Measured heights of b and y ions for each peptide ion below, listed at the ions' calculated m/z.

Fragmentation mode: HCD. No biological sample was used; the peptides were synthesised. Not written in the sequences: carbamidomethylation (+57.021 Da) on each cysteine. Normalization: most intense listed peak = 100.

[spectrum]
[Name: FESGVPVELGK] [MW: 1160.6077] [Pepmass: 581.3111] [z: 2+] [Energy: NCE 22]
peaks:
204.134[5%] <y2>;277.118[85%] <b2>;317.218[4%] <y3>;321.695[1%] <y6^2>
364.150[11%] <b3>;421.172[5%] <b4>;443.256[2%] <y9^2>;446.261[3%] <y4>
507.777[2%] <y10^2>;520.240[37%] <b5>;642.382[100%] <y6>;741.451[4%] <y7>
798.472[13%] <y8>;885.504[96%] <y9>;958.488[2%] <b9>;1014.547[4%] <y10>

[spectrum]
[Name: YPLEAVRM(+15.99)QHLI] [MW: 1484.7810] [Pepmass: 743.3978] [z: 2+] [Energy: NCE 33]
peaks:
245.186[21%] <y2>;261.123[64%] <b2>;374.207[19%] <b3>;382.245[23%] <y3>
503.250[29%] <b4>;510.303[7%] <y4>;552.779[14%] <b9^2>;574.287[10%] <b5>
621.308[100%] <b10^2>;661.866[67%] <y11^2>;673.356[7%] <b6>;677.850[27%] <b11^2>
813.440[19%] <y6>;829.457[11%] <b7>;912.508[20%] <y7>;983.545[30%] <y8>
1104.551[46%] <b9>;1112.588[34%] <y9>;1225.672[31%] <y10>;1241.609[17%] <b10>

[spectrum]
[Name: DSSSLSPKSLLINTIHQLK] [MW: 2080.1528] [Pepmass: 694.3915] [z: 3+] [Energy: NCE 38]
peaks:
147.113[29%] <y1>;203.066[44%] <b2>;260.197[12%] <y2>;290.098[4%] <b3>
377.130[4%] <b4>;388.255[27%] <y3>;525.314[100%] <y4>;638.398[31%] <y5>
704.438[4%] <y12^2>;739.446[45%] <y6>;752.964[12%] <y13^2>;796.480[8%] <y14^2>
853.489[82%] <y7>;889.426[26%] <b9>;966.573[39%] <y8>;1002.510[34%] <b10>
1079.657[19%] <y9>;1115.594[23%] <b11>;1279.773[15%] <y11>

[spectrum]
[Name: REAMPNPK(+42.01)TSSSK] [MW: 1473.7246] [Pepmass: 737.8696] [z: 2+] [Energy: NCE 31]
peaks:
147.113[26%] <y1>;234.145[25%] <y2>;321.177[22%] <y3>;408.209[38%] <y4>
488.229[44%] <b4>;509.257[35%] <y5>;534.269[11%] <b9^2>;699.324[100%] <b6>
776.415[57%] <y7>;966.483[50%] <b8>;987.511[25%] <y9>;1067.530[31%] <b9>
1154.562[20%] <b10>;1241.594[11%] <b11>;1318.631[7%] <y12>;1328.626[22%] <b12>

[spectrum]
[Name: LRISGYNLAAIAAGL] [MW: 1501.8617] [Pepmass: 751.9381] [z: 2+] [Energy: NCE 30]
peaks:
132.102[18%] <y1>;189.123[35%] <y2>;260.160[18%] <y3>;331.198[14%] <y4>
402.722[6%] <b7^2>;444.282[3%] <y5>;459.264[26%] <b8^2>;494.782[59%] <b9^2>
530.301[67%] <b10^2>;586.843[19%] <b11^2>;622.362[8%] <b12^2>;657.880[2%] <b13^2>
690.393[3%] <b6>;804.436[18%] <b7>;917.520[13%] <b8>;988.557[22%] <b9>
1059.595[100%] <b10>;1172.679[26%] <b11>;1243.716[17%] <b12>;1314.753[3%] <b13>
1371.774[2%] <b14>

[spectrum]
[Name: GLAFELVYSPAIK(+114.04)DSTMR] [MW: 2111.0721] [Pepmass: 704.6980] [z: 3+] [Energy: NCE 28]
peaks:
171.113[37%] <b2>;175.119[12%] <y1>;242.150[41%] <b3>;482.748[8%] <y7^2>
494.239[10%] <y4>;518.261[12%] <b5>;566.793[100%] <y9^2>;609.266[19%] <y5>
610.309[47%] <y10^2>;691.840[35%] <y11^2>;730.413[9%] <b7>;741.375[25%] <y12^2>
797.917[25%] <y13^2>;851.404[41%] <y6>;862.438[18%] <y14^2>;935.972[21%] <y15^2>
964.488[12%] <y7>;971.491[13%] <y16^2>;1132.578[47%] <y9>;1219.610[26%] <y10>
1382.673[22%] <y11>

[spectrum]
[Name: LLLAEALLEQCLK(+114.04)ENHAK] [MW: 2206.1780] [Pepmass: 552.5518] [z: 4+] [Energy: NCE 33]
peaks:
147.113[12%] <y1>;218.150[22%] <y2>;227.175[70%] <b2>;340.259[16%] <b3>
355.209[16%] <y3>;411.297[17%] <b4>;420.720[8%] <y6^2>;469.252[25%] <y4>
477.262[8%] <y7^2>;495.249[6%] <y11^3>;540.339[22%] <b5>;557.277[31%] <y8^2>
598.294[41%] <y5>;611.376[72%] <b6>;621.306[34%] <y9^2>;685.828[91%] <y10^2>
724.460[18%] <b7>;742.370[100%] <y11^2>;798.912[26%] <y12^2>;834.430[29%] <y13^2>
837.544[2%] <b8>;840.432[40%] <y6>;898.952[23%] <y14^2>;934.470[24%] <y15^2>
953.516[21%] <y7>;1113.547[28%] <y8>;1241.606[10%] <y9>;1370.648[8%] <y10>
1483.732[3%] <y11>

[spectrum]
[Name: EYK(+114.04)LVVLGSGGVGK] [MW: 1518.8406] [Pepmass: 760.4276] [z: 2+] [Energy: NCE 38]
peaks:
147.113[21%] <y1>;204.134[57%] <y2>;303.203[21%] <y3>;360.224[23%] <y4>
417.246[35%] <y5>;504.278[34%] <y6>;535.251[56%] <b3>;552.308[9%] <b9^2>
561.299[100%] <y7>;648.335[9%] <b4>;674.383[85%] <y8>;773.452[69%] <y9>
872.520[60%] <y10>;985.604[37%] <y11>;1227.742[7%] <y12>

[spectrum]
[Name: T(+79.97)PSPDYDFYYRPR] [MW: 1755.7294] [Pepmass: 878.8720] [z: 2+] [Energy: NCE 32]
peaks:
175.119[2%] <y1>;272.172[11%] <y2>;451.238[12%] <y6^2>;590.283[41%] <y8^2>
647.796[3%] <y9^2>;696.323[41%] <y10^2>;739.839[30%] <y11^2>;754.399[2%] <y5>
788.365[100%] <y12^2>;901.468[22%] <y6>;1016.495[3%] <y7>;1179.558[8%] <y8>
1391.638[10%] <y10>